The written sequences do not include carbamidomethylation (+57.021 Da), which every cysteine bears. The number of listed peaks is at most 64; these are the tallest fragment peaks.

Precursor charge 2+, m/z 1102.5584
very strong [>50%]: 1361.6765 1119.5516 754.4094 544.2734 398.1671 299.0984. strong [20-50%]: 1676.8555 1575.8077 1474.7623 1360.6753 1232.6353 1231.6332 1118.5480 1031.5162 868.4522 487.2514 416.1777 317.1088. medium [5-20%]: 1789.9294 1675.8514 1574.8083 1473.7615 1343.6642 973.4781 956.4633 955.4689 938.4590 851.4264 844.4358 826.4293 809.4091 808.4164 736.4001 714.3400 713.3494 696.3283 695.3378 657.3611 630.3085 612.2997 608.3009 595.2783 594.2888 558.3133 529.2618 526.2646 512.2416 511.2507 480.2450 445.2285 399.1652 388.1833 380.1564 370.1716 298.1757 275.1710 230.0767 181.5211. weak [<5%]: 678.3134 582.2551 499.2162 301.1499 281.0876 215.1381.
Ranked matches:
1) DNSVITTLELSYNPIGPDGAK (99%)
Theoretical neutral mass: 2203.1008 Da
Precursor mass error: +0.6 ppm
Share of listed intensity explained: 79%
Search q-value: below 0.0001
Species: Pisum sativum
Precursor neutral mass: 2203.102 Da
Residues the ladder does not order: D1-N2, P17-D18, G19-K21
Peak annotations:
ion	m/z
int IT	215.1381
b2	230.0767
y3	275.1710
b3-H2O	299.0984
int NSV	301.1499
b3	317.1088
a4	388.1833
b4-H2O	398.1671
b4	416.1777
int TTLE	445.2285
int PIGPD	480.2450
y5	487.2514
b5-H2O	511.2507
y6-H2O	526.2646
b5	529.2618
y6	544.2734
b6-H2O	612.2997
b6	630.3085
y7	657.3611
b7-H2O	713.3494
y8-H2O	736.4001
y8	754.4094
b8-H2O	826.4293
b8	844.4358
y9-NH3	851.4264
y9	868.4522
b9-H2O	955.4689
b9-NH3	956.4633
b9	973.4781
y10	1031.5162
y11	1118.5480
y11 13C	1119.5516
y12	1231.6332
y12 13C	1232.6353
y13	1360.6753
y13 13C	1361.6765
y14	1473.7615
y15	1574.8083
y16	1675.8514

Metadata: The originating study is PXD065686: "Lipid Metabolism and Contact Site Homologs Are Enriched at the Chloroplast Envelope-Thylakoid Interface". Taxon: Lathyrus oleraceus. Sample conditions: material: chloroplast membrane fraction; extract: sucrose gradient membrane fraction, in-gel tryptic digest. Enzymatic digestion was performed using trypsin. Source instrument: Orbitrap Eclipse.